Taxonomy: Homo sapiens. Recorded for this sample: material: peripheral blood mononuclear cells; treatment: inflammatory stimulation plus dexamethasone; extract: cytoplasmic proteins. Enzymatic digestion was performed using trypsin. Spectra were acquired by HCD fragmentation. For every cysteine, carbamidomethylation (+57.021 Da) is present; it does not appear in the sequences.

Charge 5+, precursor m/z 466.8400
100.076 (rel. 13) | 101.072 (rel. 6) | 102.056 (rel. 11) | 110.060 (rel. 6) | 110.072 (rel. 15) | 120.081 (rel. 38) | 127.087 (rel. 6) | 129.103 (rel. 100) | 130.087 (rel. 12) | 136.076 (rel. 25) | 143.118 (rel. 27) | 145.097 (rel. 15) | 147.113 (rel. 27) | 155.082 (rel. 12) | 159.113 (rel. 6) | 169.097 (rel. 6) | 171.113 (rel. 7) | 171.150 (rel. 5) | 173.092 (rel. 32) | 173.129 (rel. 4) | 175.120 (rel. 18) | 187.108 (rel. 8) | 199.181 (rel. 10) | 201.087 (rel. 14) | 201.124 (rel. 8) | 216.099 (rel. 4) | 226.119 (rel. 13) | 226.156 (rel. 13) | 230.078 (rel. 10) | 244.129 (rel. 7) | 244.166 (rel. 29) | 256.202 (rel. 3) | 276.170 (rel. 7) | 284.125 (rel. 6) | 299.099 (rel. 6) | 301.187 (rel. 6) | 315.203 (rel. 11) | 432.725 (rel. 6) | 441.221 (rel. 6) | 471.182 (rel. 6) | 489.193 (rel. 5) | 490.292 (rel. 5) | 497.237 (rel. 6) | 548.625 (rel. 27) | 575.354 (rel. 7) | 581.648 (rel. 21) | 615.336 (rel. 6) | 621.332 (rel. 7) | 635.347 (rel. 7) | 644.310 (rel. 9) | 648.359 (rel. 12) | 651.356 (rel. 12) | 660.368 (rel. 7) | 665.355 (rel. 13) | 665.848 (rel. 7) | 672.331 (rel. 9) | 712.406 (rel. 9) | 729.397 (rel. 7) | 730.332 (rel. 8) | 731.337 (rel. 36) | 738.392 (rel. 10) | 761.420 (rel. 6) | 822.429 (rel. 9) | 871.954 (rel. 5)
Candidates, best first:
1) ATNDSVVADKSCEKIHFIAPK, probability 0.99
Modified residues: only the fixed ones
Theoretical neutral mass: 2329.1736 Da
Mass error: -4.3 ppm
Matched intensity: 52%
Backbone bonds with an ion: 11 of 20
Organism: Homo sapiens
Precursor neutral mass: 2329.164 Da
Order not shown by the fragments: A1-T2, N3-S5, A8-D9, S11-I15, F17-I18
Assigned peaks: 129.103 y1-H2O, 120.081 imm. F, 173.092 b2, 244.166 y2, 548.625 y14³⁺, 147.113 y1, 581.648 y15³⁺, 145.097 a2, 110.072 imm. H, 665.355 y11²⁺, 226.156 y2-H2O, 130.087 y1-NH3, 155.082 b2-H2O, 315.203 y3, 102.056 imm. E, 822.429 y14²⁺, 712.406 y6, 729.397 y12²⁺, 575.354 y5, 471.182 b5-H2O, 489.193 b5, 871.954 y15²⁺